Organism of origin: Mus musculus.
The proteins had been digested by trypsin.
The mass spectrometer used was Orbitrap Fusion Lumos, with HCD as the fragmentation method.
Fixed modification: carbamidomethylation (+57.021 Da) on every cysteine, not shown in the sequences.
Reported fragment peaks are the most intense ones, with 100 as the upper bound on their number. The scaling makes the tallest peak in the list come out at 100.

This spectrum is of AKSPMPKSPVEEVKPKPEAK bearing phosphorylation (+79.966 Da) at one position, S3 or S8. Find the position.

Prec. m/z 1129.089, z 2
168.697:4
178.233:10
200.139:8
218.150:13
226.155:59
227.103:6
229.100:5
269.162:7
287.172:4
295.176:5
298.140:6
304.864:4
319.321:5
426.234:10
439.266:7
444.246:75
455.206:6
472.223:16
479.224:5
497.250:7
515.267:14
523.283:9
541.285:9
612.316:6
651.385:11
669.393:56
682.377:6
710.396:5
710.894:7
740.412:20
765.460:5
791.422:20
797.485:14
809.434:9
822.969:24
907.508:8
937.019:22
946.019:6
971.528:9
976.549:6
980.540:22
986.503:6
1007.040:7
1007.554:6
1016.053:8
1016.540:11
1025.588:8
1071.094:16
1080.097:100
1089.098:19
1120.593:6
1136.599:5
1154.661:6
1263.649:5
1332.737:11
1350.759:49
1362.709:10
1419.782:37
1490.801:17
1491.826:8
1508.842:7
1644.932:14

Agreement with b5 at 515.267, b6 at 612.316 and b7 at 740.412 is found for S8 but not for S3. It sits on S8: AKSPMPKS[Phospho]PVEEVKPKPEAK.

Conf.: confident
Peaks accounted for: y2 218.15, y4 444.25, y6 669.39, y7 797.49, y12 1350.76, b2 200.14, b3 287.17, b5 515.27, b6 612.32, b7 740.41, y4-H2O 426.23, y6-H2O 651.39, y13-H3PO4 1419.78, y13-H3PO4++ 710.40, y15-H3PO4 1644.93, y15-H3PO4++ 822.97, y17-H3PO4++ 937.02, y18-H3PO4++ 980.54, b3-H2O 269.16, b5-H2O 497.25, b8-H3PO4 809.43, b12-H3PO4 1263.65, b13-H3PO4 1362.71, b14-H3PO4 1490.80, b18-H3PO4++ 971.53, b19-H3PO4++ 1007.04, prec-H3PO4++ 1080.10, int PK 226.16, int PE 227.10, int PM 229.10, int PEA 298.14, int PVEEVK 682.38, y13-H3PO4++ isotope 710.89